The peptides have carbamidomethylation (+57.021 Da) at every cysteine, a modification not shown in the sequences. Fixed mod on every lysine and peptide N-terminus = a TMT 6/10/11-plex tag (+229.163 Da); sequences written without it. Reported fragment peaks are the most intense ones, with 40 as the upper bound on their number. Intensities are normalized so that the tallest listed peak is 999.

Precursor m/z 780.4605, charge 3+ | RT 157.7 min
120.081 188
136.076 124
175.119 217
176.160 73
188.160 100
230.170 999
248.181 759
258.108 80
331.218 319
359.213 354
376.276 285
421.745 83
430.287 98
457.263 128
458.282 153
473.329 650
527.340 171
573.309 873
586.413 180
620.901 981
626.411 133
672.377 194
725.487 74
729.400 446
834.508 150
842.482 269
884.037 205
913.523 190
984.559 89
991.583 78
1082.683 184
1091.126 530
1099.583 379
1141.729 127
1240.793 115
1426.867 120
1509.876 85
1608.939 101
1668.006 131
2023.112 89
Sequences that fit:
  EVDVGLAADVGTLQRLPK (confidence 99%)
Precursor error: -1.2 ppm
Explained intensity: 71%
Cleavages seen: 13 of 17
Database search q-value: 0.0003
Order not fixed by the main ion series: G11-R15
Explained peaks: 230.170 = cleaved tag, 258.108 = internal AAD, 331.218 = a(1), 359.213 = b(1), 376.276 = y(1), 430.287 = a(2), 458.282 = b(2), 473.329 = y(2), 573.309 = b(3), 586.413 = y(3), 620.901 = y(9)²⁺, 672.377 = b(4), 725.487 = y(4)-NH3, 729.400 = b(5), 834.508 = y(14)²⁺, 842.482 = b(6), 884.037 = y(15)²⁺, 913.523 = b(7), 984.559 = b(8), 1099.583 = b(9), 1141.729 = y(8), 1240.793 = y(9), 1426.867 = y(11), 1668.006 = y(14)

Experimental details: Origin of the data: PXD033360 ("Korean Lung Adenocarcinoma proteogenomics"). The sample material stems from Homo sapiens. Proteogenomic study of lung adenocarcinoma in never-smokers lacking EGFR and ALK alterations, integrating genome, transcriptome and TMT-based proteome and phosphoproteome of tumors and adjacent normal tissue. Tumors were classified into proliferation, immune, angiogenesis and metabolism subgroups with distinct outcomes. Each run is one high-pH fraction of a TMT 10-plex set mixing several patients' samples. The sample: material: lung tissue; clinical group: never-smoker lung adenocarcinoma without EGFR or ALK alteration; extract: tryptic peptides, high-pH reversed-phase fraction, global proteome; fraction: 18. Peptides were generated by digestion with trypsin. Acquisition: HCD on Q Exactive.